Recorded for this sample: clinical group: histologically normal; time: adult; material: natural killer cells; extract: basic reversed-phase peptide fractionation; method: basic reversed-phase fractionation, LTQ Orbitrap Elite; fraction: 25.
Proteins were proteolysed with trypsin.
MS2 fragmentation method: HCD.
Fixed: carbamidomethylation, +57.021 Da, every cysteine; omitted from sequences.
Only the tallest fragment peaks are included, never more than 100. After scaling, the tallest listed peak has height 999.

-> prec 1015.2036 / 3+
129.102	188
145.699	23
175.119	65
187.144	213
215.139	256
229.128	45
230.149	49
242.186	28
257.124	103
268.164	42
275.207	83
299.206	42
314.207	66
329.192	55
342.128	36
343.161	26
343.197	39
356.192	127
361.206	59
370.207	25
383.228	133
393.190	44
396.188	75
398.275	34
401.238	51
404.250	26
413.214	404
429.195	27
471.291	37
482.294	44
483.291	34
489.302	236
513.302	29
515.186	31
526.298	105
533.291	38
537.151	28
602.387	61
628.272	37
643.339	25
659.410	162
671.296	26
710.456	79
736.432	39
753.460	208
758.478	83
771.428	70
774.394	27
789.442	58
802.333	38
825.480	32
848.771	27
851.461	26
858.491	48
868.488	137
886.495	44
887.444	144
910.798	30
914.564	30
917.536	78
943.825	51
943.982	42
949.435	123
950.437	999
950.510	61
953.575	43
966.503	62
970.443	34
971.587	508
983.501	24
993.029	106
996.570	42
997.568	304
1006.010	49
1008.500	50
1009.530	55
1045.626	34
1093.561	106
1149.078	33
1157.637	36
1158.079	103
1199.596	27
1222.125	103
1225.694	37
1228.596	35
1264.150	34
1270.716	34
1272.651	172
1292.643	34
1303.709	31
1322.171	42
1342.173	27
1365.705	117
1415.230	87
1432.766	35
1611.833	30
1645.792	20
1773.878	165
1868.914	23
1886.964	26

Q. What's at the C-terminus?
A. Lysine, symbol K.

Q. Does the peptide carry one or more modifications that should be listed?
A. No modification to report.

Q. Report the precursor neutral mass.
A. 3042.589 Da; that is (m/z − 1.00728) times 3.

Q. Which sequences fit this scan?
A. TLVSVTKEGLELPEDEEEKKKQEEKK
How sure: 99%

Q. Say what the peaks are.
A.
129.102 y1-H2O
187.144 a2
215.139 b2
275.207 y2
314.207 b3
342.128 internal-PED
383.228 b4-H2O
401.238 b4
404.250 y3
429.195 internal-EGLE
482.294 b5-H2O
533.291 y4
643.339 y5-H2O
771.428 y6-H2O
774.394 y12^2
789.442 y6
858.491 b8
887.444 y14^2
910.798 y23^3
917.536 y7
943.825 y24^3
943.982 y15^2
1008.500 y16^2
1009.530 p-NH3^3
1045.626 y8
1093.561 y18^2
1149.078 y19-H2O^2
1157.637 b11
1158.079 y19^2
1222.125 y20^2
1264.150 y21-NH3^2
1270.716 b12
1272.651 y21^2
1303.709 y10
1322.171 y22^2
1365.705 y23^2
1415.230 y24^2
1432.766 y11
1611.833 b15
1773.878 y14
1886.964 y15